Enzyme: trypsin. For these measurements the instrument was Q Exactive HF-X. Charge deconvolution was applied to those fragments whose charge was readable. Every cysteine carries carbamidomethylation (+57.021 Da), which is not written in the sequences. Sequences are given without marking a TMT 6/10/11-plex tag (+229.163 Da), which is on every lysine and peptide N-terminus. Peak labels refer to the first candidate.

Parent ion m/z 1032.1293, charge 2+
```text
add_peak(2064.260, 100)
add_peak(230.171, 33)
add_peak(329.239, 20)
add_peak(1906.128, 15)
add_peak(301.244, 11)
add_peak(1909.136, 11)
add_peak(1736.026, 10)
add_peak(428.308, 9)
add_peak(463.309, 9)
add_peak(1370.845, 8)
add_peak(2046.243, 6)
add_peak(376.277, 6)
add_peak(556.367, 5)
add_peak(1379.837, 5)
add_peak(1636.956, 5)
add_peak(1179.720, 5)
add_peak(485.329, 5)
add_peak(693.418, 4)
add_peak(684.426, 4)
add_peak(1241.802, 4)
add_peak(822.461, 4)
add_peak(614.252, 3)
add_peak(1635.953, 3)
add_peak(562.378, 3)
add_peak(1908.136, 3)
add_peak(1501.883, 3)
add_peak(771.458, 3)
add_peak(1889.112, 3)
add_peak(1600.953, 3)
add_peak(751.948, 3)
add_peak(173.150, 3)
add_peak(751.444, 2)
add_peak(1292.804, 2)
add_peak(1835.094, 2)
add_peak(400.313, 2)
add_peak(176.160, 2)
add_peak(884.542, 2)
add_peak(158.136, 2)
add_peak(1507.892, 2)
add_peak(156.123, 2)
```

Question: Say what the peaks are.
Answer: [(230.17, "tag ion"), (301.24, "a1"), (329.24, "b1"), (376.28, "y1"), (400.31, "a2"), (428.31, "b2"), (463.31, "y2"), (485.33, "b3"), (556.37, "b4"), (562.38, "y3"), (684.43, "b5"), (693.42, "y4"), (751.44, "b10++"), (751.95, "b10++ 13C"), (771.46, "b6"), (822.46, "y5"), (884.54, "b7"), (1179.72, "y6"), (1241.80, "b8"), (1292.80, "y7"), (1370.85, "b9"), (1379.84, "y8"), (1501.88, "b10"), (1507.89, "y9"), (1600.95, "b11"), (1635.95, "y11"), (1636.96, "y11 13C")]

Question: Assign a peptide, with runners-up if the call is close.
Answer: VVGAQSLKEMVSK [firm]

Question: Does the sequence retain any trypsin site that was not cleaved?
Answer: Total missed: 1 (after K8).